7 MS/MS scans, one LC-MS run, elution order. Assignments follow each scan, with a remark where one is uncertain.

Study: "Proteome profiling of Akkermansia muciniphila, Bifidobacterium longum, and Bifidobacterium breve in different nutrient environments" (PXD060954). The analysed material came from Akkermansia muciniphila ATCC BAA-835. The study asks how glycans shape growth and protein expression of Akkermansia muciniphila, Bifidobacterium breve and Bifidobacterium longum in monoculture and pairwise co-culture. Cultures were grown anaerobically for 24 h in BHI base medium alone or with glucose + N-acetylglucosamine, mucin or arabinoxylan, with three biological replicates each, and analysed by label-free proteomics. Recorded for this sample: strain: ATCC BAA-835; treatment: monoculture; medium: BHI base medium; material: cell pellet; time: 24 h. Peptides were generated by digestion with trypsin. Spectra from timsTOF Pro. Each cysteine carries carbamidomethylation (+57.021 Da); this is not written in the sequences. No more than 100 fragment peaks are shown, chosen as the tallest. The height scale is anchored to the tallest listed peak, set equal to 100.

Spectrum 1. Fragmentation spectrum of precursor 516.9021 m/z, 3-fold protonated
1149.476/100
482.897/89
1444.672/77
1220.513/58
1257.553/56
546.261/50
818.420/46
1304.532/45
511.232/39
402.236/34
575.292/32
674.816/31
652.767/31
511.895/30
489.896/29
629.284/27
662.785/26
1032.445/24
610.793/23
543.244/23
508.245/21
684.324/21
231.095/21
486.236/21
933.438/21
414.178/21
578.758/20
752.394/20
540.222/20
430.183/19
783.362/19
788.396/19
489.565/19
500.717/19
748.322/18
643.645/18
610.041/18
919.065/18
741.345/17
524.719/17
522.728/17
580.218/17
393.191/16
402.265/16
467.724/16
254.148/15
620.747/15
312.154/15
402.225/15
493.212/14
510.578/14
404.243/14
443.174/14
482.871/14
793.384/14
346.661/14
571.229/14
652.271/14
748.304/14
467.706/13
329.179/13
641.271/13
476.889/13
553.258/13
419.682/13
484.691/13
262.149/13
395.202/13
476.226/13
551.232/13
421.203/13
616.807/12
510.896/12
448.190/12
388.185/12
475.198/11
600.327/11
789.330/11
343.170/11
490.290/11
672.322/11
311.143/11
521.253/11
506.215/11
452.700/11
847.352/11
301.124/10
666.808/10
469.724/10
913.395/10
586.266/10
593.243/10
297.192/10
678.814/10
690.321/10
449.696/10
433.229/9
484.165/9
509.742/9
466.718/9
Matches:
1. QVTATENGHAM[+15.9949]MSR, 98%
Modifications: oxidation on M11
Precursor error: +1.6 ppm
Cleavages seen: 8 of 13
Taxon: Akkermansia muciniphila
Observed mass: 1547.684 Da
Order not shown by the fragments: Q1-T3, E6-G8, S13-R14
Annotated peaks: 262.15: y2+, 393.19: y3+, 540.22: y4+, 748.32: y6+, 524.72: y9++, 1149.48: y10+, 1220.51: y11+, 329.18: b3+, 469.72: b9++, 578.76: b11++, 476.23: y4-CH4SO+, 593.24: y5-H2O+, 684.32: y6-CH4SO+, 741.35: y7-CH4SO+, 1304.53: y12-NH3+, 652.27: y12-H2O++, 652.77: y12-NH3++, 312.15: b3-NH3+, 783.36: b8-H2O+, 510.90: precursor-H2O+++, 511.23: precursor-NH3+++

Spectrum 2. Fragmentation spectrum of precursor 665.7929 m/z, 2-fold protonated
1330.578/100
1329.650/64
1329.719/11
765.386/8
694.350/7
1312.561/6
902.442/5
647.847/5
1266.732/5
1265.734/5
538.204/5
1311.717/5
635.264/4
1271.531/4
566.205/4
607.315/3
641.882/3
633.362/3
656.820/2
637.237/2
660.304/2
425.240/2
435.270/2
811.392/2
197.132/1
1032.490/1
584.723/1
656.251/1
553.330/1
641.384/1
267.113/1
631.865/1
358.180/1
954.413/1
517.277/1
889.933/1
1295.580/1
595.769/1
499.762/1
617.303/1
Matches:
1. [-17.0265]-QGMEHASGDLFR, 90%
Modifications: cyclisation to pyroglutamate on the N-terminus
Precursor error: -4.5 ppm
Cleavages seen: 5 of 11
Taxon: Akkermansia muciniphila
Observed mass: 1329.571 Da
Order not shown by the fragments: Q1-E4, G8-D9, L10-R12
Annotated peaks: 435.27: y3+, 607.32: y5+, 694.35: y6+, 765.39: y7+, 902.44: y8+, 566.21: b5+, 637.24: b6+, 538.20: a5+, 1330.58: precursor+

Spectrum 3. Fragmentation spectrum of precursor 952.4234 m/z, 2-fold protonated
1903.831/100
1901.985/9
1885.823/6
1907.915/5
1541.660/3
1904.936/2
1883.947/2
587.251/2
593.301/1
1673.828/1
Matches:
1. TNFHSSCNYSIAEFAR, 60%
Observed mass: 1902.832 Da
Annotated peaks: 593.30: y5+, 1541.66: y13+, 587.25: b5+, 1903.83: precursor+

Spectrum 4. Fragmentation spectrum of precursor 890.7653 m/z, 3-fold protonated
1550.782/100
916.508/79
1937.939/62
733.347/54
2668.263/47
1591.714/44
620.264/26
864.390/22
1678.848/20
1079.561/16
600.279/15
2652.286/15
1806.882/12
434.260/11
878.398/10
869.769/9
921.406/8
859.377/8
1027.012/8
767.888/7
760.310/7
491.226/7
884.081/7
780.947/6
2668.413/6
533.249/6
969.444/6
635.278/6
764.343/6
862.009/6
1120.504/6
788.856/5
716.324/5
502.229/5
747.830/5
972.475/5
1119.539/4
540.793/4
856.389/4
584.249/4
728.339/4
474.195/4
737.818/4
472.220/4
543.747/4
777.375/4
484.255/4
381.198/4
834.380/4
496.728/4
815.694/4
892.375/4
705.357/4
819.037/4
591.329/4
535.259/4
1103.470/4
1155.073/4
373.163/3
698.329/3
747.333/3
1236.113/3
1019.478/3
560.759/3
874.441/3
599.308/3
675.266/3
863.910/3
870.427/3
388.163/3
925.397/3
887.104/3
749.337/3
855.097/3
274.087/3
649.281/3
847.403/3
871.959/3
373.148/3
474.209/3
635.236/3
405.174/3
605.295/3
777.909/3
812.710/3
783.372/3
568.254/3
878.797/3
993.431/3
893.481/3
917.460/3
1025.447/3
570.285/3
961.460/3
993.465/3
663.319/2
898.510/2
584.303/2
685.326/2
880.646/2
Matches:
1. AQYQEIMQQPM[+15.9949]QVYPGSQLTVSK, 90%
Modifications: oxidation on M11
Precursor error: -3.3 ppm
Cleavages seen: 9 of 22
Taxon: Akkermansia muciniphila
Observed mass: 2669.274 Da
Order not shown by the fragments: A1-Q4, P10-V13, P15-L19, T20-K23
Annotated peaks: 434.26: y4+, 916.51: y9+, 1079.56: y10+, 1550.78: y14+, 1678.85: y15+, 1806.88: y16+, 1937.94: y17+, 491.23: b4+, 620.26: b5+, 733.35: b6+, 864.39: b7+, 1120.50: b9+, 1591.71: b13+, 474.20: b4-NH3+, 716.32: b6-NH3+, 1103.47: b9-NH3+, 705.36: a6+, 388.16: internal-MQQ, 405.17: internal-YPGS, 472.22: internal-PM[+15.9949]QV, 502.23: internal-QEIM, 584.30: internal-PGSQLT

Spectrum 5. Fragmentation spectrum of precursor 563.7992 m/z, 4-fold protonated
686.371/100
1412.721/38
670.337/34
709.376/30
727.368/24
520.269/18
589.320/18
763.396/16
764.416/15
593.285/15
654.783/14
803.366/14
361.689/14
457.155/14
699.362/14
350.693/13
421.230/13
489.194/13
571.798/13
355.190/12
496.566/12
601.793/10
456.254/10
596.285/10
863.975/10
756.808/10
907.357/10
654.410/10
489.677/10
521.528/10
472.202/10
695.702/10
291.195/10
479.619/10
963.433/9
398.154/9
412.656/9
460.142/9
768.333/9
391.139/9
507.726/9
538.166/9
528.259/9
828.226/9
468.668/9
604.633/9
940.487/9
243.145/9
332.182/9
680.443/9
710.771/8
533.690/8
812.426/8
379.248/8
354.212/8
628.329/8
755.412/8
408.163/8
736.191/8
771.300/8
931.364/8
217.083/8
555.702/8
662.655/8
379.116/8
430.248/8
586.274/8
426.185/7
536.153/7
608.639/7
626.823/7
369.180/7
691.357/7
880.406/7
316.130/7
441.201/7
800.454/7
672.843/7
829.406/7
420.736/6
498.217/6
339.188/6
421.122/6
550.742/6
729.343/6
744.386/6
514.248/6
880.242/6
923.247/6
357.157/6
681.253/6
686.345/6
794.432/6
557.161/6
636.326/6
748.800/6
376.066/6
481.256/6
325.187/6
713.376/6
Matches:
1. VACPVSILAAGADEVIPPHHAK, 60%
Observed mass: 2251.168 Da
Annotated peaks: 589.32: y5+, 686.37: y6+, 571.80: y10++, 1412.72: y14+, 763.40: y15++, 727.37: b7+, 626.82: y12-H2O++, 596.29: b6-H2O+, 709.38: b7-H2O+, 940.49: b19-H2O++, 357.16: internal-CPV

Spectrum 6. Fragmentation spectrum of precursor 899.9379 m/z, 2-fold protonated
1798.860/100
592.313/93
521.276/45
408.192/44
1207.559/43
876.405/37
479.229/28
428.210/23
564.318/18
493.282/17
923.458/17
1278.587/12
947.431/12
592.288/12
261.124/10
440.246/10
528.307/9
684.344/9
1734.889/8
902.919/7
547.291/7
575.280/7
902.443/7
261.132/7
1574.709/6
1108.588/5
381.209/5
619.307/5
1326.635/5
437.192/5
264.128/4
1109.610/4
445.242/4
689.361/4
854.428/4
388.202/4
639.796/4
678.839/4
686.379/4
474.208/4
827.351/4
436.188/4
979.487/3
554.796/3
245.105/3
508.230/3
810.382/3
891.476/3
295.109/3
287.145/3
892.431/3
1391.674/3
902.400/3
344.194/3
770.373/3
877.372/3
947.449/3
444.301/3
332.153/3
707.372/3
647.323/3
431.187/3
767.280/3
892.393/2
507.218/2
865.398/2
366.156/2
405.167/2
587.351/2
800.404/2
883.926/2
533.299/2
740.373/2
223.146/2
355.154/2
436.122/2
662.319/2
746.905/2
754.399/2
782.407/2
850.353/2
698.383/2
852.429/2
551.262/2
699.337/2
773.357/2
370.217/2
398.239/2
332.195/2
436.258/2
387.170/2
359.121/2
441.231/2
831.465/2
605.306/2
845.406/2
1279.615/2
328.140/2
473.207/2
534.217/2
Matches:
1. IM[+15.9949]FLAPYAPDAPDFSK, 80%
2. IMYLAPYAPDAPDFSK, 15%
The evidence is split between these peptides.
Observed mass: 1797.861 Da
Annotated peaks, taking the likeliest candidate: 381.21: y3+, 876.41: y8+, 947.45: y9+, 1207.56: y11+, 1278.59: y12+, 639.80: y12++, 1391.67: y13+, 261.12: b2+, 408.19: b3+, 521.28: b4+, 592.31: b5+, 689.36: b6+, 852.43: b7+, 923.46: b8+, 575.28: y5-H2O+, 344.19: b3-CH4SO+, 493.28: a4+, 564.32: a5+, 1798.86: precursor+, 295.11: internal-M[+15.9949]F, 332.20: internal-FLA, 431.19: internal-APDF, 445.24: internal-LAPY, 479.23: internal-M[+15.9949]FLA

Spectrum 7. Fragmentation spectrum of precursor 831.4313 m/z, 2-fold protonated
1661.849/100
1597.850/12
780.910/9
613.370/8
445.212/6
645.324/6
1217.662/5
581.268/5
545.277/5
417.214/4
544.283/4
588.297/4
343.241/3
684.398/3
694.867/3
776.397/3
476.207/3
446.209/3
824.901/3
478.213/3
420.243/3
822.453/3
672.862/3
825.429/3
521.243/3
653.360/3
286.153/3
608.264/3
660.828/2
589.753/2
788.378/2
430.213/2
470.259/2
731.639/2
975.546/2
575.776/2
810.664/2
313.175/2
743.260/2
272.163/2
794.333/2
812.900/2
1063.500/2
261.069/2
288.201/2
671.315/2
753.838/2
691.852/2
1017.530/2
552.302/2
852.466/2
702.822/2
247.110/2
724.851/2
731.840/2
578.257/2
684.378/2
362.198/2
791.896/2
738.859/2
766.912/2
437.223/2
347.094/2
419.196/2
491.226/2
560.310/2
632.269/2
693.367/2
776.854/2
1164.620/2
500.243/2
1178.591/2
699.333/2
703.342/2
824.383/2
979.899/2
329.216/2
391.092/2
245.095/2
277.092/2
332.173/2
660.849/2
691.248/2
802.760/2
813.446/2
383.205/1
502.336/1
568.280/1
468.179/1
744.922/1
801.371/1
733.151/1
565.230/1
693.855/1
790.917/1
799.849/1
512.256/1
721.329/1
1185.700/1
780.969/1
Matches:
1. TPM[+15.9949]VVTGFEAPDLLR, 90%
Modifications: oxidation on M3
Precursor error: -0.8 ppm
Cleavages seen: 8 of 14
Taxon: Akkermansia muciniphila
Observed mass: 1660.848 Da
Order not shown by the fragments: P2-V4, G7-F8, P11-L13, L14-R15
Annotated peaks: 288.20: y2+, 613.37: y5+, 684.40: y6+, 813.45: y7+, 1017.53: y9+, 1217.66: y11+, 780.91: y14++, 445.21: b4+, 544.28: b5+, 645.32: b6+, 417.21: a4+, 1661.85: precursor+